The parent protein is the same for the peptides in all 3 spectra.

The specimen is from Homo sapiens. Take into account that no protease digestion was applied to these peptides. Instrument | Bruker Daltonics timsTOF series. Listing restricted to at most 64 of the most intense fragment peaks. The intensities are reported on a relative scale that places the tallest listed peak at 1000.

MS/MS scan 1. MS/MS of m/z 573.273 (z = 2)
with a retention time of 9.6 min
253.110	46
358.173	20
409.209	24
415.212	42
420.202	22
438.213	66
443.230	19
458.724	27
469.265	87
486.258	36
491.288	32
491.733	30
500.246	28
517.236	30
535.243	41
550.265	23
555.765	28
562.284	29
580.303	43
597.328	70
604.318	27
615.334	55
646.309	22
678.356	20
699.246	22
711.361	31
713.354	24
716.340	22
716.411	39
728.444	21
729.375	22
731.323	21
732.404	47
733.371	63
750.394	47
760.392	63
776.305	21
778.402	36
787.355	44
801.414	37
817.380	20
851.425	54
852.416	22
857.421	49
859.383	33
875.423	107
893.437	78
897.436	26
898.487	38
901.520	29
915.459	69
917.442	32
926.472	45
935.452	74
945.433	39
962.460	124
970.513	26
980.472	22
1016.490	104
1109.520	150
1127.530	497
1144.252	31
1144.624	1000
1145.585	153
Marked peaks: 962.460 -> b8-H2O, 875.423 -> b7-H2O, 1016.490 -> y8, 469.265 -> b4-H2O, 893.437 -> b7, 597.328 -> b5-H2O, 915.459 -> y7, 438.213 -> b7-H2O++, 760.392 -> b6-H2O, 615.334 -> b5, 253.110 -> y2, 787.355 -> y6, 535.243 -> internal-KQYD, 778.402 -> b6, 500.246 -> y8-NH3++, 897.436 -> y7-H2O, 980.472 -> b8
Top candidate: ETKKQYDSF
Est. probability: 99%

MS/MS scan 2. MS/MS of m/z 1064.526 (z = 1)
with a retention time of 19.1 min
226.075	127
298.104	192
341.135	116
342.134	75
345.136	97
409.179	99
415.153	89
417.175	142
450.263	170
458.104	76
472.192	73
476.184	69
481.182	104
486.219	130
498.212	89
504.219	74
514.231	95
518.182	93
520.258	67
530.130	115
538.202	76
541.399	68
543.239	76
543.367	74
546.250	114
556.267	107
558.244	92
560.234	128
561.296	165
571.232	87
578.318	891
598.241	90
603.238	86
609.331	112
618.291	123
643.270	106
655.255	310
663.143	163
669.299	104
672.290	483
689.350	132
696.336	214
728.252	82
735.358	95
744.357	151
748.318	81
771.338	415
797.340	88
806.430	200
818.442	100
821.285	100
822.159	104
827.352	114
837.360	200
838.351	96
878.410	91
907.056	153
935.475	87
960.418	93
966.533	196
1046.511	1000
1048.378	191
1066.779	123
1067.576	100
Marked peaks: 1046.511 -> prec-H2O, 578.318 -> y5, 771.338 -> b7, 655.255 -> b6-NH3, 806.430 -> y7, 450.263 -> y4, 561.296 -> y5-NH3, 689.350 -> y6-H2O, 486.219 -> internal-EVEQ, 935.475 -> y8
Top candidate: EEVEQGVKF
Est. probability: 99%

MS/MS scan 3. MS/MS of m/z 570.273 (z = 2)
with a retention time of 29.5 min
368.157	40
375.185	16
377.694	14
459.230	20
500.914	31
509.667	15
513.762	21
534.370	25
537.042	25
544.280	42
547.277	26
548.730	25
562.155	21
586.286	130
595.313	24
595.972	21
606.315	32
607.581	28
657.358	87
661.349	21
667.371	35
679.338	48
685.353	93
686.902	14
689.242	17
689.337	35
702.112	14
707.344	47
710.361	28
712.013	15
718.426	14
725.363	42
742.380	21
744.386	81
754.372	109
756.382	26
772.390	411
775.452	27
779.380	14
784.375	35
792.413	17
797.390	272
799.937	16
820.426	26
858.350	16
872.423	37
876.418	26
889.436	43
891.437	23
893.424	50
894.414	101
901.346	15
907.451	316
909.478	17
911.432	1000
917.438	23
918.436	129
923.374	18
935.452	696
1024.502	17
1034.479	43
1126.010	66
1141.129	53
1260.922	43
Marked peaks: 911.432 -> y7, 935.452 -> b8, 772.390 -> b7, 907.451 -> a8, 797.390 -> y6, 586.286 -> b5, 918.436 -> b8-NH3, 754.372 -> b7-H2O, 894.414 -> y7-NH3, 685.353 -> b6, 657.358 -> a6, 744.386 -> a7, 893.424 -> y7-H2O, 368.157 -> y2, 710.361 -> y5, 917.438 -> b8-H2O, 459.230 -> b8-H2O++, 1024.502 -> y8, 779.380 -> y6-H2O, 377.694 -> b7-H2O++
Top candidate: DLNSRVSYW
Est. probability: 99%

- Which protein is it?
  Transmembrane emp24 domain-containing protein 3 (TMED3, Q9Y3Q3).

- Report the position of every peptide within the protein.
  EEVEQGVKF (43-51), ETKKQYDSF (80-88), DLNSRVSYW (174-182).

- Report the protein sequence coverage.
  Sequence coverage is 12% (27 of 217 residues).